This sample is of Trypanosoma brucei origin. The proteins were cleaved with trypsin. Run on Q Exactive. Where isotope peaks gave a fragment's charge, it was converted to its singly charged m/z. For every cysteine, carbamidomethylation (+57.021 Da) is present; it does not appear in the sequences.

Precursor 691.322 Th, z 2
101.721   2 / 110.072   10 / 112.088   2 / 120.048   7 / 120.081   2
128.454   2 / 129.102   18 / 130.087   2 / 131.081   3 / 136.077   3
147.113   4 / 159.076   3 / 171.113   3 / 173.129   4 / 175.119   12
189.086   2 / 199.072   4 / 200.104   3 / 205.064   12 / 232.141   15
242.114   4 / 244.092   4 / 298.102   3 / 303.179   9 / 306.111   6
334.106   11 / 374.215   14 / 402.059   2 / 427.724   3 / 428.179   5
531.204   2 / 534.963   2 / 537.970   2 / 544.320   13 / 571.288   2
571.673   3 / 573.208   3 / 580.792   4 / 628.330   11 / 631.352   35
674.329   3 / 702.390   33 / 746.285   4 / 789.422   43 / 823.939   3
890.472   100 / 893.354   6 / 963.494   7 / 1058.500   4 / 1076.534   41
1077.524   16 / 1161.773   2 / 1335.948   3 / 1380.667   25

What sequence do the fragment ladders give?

Precursor m/z = 691.322, charge = 2+, neutral mass = 1380.629 Da.

y series, C-terminal end first, starting from the mass of water plus a proton (19.018):
y1 175.119: +156.101 = R
y2 232.141: +57.022 = G
y3 303.179: +71.038 = A
y4 374.215: +71.036 = A
y6 544.320: +170.105 = a gap that may be A + V, or G + L/I (this step gives no order)
y7 631.352: +87.032 = S
y8 702.390: +71.038 = A
y9 789.422: +87.032 = S
y10 890.472: +101.050 = T
y? 1076.534: +186.062 = a gap that may be W, or A + D, or E + G (this step gives no order)
What is left from the last y ion to MH+: 305.10 = an open gap

The b ions, taken from the N-terminus, build up from a proton (1.007):
b2 159.076: +158.069 = a gap that may be A + S, or G + T (this step gives no order)
b3 306.111: +147.035 = M(+15.99)

From these steps alone: [gap 158.069]M(+15.99)[gap 186.062]TSAS[gap 170.105]AAGR.

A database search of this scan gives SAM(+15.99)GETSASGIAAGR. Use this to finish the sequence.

158.069 = SA (calculated 158.069)
186.062 = GE (calculated 186.064)
170.105 = GI (calculated 170.106)
The peptide's calculated mass is 1380.630 Da.

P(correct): 99%
Peak labels: imm R-NH3 112.088; a2 131.081; b2 159.076; int. GI 171.113; y1 175.119; int. TS 189.086; int. AAG 200.104; int. M(+15.99)G 205.064; y2 232.141; b3-CH4SO 242.114; y3 303.179; b3 306.111; int. M(+15.99)GE 334.106; y4 374.215; b5-CH4SO 428.179; y6 544.320; y7 631.352; y8 702.390; y9 789.422; y10 890.472; y12 1076.534